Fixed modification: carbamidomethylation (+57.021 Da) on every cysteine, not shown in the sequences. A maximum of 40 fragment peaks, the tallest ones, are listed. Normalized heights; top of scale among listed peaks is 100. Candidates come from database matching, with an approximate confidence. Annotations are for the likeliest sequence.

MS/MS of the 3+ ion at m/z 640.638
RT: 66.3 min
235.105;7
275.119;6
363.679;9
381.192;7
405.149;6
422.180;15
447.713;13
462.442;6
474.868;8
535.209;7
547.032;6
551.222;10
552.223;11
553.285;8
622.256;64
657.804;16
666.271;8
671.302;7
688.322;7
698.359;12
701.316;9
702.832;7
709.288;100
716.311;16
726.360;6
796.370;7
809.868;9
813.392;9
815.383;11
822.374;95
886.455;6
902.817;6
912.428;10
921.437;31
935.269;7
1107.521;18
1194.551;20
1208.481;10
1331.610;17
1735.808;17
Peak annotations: y3 +SCR 422.180, y4 +E 551.222, y5 +A 622.256, y6 +S 709.288, y7 +L 822.374, y8 +V 921.437, y9 +W 1107.521, y10 +S 1194.551, y11 +H 1331.610, y15 1735.808, b7 726.360, b7++ 363.679, b8 +S 813.392, y3-NH3 405.149, y11-NH3++ 657.804, y14-H2O++ 809.868, a7 698.359, internal SF 235.105
Call: SPVSFAHSWVLSAESCR
Estimated confidence: 99%
Runners-up: none
Mods: only the fixed ones
Share of listed intensity explained: 72%
Bonds covered: 10 of 16

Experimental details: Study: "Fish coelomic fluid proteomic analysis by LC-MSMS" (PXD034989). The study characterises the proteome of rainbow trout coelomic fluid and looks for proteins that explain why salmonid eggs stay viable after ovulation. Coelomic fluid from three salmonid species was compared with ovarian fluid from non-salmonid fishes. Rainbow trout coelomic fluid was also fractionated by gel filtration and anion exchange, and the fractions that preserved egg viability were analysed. The enzyme used for digestion was trypsin. Run on timsTOF Pro.